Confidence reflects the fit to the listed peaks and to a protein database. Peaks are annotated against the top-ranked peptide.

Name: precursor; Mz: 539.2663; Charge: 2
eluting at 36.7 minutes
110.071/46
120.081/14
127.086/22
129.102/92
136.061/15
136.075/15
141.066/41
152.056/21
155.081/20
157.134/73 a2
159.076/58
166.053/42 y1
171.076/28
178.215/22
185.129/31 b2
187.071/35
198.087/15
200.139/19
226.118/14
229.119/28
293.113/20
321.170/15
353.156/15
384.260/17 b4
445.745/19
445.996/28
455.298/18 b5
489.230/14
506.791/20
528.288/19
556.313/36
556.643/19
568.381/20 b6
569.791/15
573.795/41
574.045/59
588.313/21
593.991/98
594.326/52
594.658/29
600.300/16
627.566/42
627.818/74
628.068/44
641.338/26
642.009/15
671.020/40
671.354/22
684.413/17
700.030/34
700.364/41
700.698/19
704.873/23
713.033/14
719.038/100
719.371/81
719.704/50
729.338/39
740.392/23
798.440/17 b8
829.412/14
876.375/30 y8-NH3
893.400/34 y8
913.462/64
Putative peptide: AIAKAIDDNM[Oxidation]
Certainty: 90%
Alternative assignments: none
Precursor mass error: +0.8 ppm | Intensity explained: 13% | Backbone bonds with an ion: 6 of 9 | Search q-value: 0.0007 | Protein: Carbamoyl-phosphate synthase [ammonia], mitochondrial (CPS1, P31327) | Precursor neutral mass: 1076.518 Da

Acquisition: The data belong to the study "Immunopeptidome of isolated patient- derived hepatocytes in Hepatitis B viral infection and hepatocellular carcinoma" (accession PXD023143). Sample species: Homo sapiens. Sample conditions: extract: HLA-I bound peptides (immunoprecipitation). The peptides went into the measurement without being digested by a protease. Mass spectrometer Orbitrap Fusion Lumos, fragmentation HCD.